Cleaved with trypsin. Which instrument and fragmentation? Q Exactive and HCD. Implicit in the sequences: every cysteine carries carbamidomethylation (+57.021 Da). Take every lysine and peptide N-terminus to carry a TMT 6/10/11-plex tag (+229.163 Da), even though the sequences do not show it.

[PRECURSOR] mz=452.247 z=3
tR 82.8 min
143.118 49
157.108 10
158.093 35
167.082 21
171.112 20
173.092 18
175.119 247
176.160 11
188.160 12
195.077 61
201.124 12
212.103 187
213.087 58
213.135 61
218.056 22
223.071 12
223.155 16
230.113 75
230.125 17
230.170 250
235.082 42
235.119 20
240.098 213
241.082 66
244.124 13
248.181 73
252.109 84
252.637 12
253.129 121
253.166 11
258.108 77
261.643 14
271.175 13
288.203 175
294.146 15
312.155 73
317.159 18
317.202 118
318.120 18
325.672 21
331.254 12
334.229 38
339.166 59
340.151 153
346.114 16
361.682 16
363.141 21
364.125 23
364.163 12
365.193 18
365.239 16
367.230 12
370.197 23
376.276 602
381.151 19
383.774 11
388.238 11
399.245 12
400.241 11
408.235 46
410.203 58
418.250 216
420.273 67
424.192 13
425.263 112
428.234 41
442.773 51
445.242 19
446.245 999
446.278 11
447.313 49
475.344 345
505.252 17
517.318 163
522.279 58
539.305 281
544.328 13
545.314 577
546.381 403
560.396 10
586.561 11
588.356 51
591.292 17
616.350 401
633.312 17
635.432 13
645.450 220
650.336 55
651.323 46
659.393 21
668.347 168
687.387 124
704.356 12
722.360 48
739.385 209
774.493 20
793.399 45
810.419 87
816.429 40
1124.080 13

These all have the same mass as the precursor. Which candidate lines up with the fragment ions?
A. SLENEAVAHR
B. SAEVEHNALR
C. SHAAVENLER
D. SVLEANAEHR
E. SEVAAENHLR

Option E, SEVAAENHLR.

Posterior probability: 99%
Fragment annotation: 446.245 = b2, 545.314 = b3, 616.350 = b4, 539.305 = y4, 230.170 = intact tag, 175.119 = y1, 418.250 = a2, 739.385 = y6, 288.203 = y2, 668.347 = y5, 517.318 = a3, 687.387 = b5, 317.202 = b1, 425.263 = y3, 810.419 = y7, 252.109 = internal-NH, 213.135 = y3++, 522.279 = y4-NH3, 650.336 = y5-H2O, 588.356 = a4, 143.118 = internal-VA-CO, 722.360 = y6-NH3, 408.235 = y3-NH3, 651.323 = y5-NH3, 793.399 = y7-NH3, 428.234 = b2-H2O, 816.429 = b6, 158.093 = y1-NH3, 370.197 = y6++, 659.393 = a5, 363.141 = internal-ENH-H2O, 325.672 = y5-H2O++, 171.112 = internal-VA, 381.151 = internal-ENH, 365.193 = internal-NHL, 361.682 = y6-NH3++, 261.643 = y4-NH3++, 271.175 = y2-NH3, 157.108 = y1-H2O